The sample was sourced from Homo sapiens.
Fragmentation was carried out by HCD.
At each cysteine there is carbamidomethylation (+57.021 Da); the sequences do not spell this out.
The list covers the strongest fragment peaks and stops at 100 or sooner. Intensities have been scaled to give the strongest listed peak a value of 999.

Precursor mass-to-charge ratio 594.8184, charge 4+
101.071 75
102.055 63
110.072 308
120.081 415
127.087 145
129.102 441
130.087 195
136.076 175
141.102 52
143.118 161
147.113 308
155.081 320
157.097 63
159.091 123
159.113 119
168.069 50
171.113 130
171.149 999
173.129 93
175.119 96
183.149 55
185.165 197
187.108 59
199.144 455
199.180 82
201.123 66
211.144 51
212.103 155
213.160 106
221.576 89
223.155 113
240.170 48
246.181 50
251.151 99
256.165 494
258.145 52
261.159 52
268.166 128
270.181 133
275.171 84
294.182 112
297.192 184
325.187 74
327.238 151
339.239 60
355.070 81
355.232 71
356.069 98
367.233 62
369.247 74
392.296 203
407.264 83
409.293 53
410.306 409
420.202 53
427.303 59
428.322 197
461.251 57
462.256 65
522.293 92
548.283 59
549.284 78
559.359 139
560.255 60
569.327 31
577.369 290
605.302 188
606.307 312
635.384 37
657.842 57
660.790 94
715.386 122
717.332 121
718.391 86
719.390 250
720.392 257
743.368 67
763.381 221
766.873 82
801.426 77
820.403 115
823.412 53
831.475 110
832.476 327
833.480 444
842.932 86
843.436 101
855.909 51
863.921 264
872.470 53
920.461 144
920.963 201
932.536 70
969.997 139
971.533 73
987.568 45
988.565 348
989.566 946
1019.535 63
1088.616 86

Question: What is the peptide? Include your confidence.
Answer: IGPGIVLSNPDRPCHQIDLFK (0.99)

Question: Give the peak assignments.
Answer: y1 at 147.113; y2 at 294.182; y3 at 407.264; y4 at 522.293; y12^2 at 763.381; y13^2 at 820.403; y14^2 at 863.921; y15^2 at 920.461; y16^2 at 969.997; b2 at 171.113; b3 at 268.166; b4 at 325.187; y1-H2O at 129.102; y1-NH3 at 130.087; b9-H2O at 833.480; a2 at 143.118; a3 at 240.170; a4 at 297.192; internal GPG at 212.103; internal GIV at 270.181; internal PGIV at 367.233; Imm-Q at 101.071; Imm-H at 110.072; Imm-F at 120.081; y15^2 13C at 920.963
Another precursor seems to contribute: VVGVLLGSWQK (2+, m/z 593.35): b2 at 199.144; b3 at 256.165; y2 at 275.171; b4 at 355.232; y3 at 461.251; y4 at 548.283; y5 at 605.302; y6 at 718.391; y7 at 831.475; y9 at 987.568